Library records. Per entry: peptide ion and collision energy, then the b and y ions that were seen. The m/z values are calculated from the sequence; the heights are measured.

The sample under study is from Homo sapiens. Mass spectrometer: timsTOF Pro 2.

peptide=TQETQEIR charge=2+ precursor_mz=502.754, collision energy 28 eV
230.114 100 b2
288.203 50 y2
359.156 23 b3
417.246 17 y3
460.204 12 b4
545.304 30 y4
646.352 41 y5
717.305 19 b6
775.394 51 y6
830.389 24 b7
903.453 20 y7

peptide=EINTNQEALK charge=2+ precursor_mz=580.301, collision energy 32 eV
260.197 44 y2
331.234 43 y3
357.177 30 b3
458.225 30 b4
460.277 44 y4
588.335 24 y5
702.378 46 y6
803.426 100 y7
900.406 38 b8
917.469 49 y8
1030.553 16 y9

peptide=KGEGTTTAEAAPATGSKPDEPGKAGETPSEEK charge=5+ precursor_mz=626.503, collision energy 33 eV
276.155 40 y2
372.188 38 b4
405.198 52 y3
438.209 43 b9++
438.701 63 y8++
473.235 47 b5
473.727 39 b10++
492.230 32 y4
509.246 100 b11++
538.267 38 y10++
566.778 66 y11++
574.283 55 b6
589.283 45 y5
615.304 93 y12++
672.326 56 b15++
675.331 74 b7
679.825 52 y13++
690.330 23 y6
746.368 39 b8
785.865 28 y15++
819.373 21 y7
875.411 100 b9
876.395 63 y8
893.429 34 y17++
921.939 36 y18++
946.448 66 b10
947.432 40 y9
972.463 49 y19++
998.977 19 b21++
1007.982 28 y20++
1017.485 26 b11
1056.508 66 y21++
1114.537 7 b12
1132.548 14 y11
1185.575 17 b13
1229.601 13 y12

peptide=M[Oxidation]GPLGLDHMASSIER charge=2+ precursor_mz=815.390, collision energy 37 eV
304.162 47 y2
415.201 37 b4
417.246 69 y3
472.222 43 b5
585.307 61 b6
700.333 100 b7
793.387 39 y7
837.392 9 b8
930.446 33 y8
1045.473 64 y9
1126.502 35 b11
1158.557 9 y10
1213.534 65 b12
1215.579 74 y11

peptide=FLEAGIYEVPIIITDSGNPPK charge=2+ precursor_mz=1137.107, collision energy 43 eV
341.218 53 y3
455.261 100 y4
461.239 79 b4
518.261 72 b5
631.345 76 b6
714.342 80 y7
794.408 29 b7
815.389 44 y8
923.451 33 b8
928.473 24 y9
1022.519 94 b9
1041.557 43 y10
1251.694 57 y12
1345.740 67 b12
1350.763 53 y13
1458.824 11 b13
1642.869 70 y15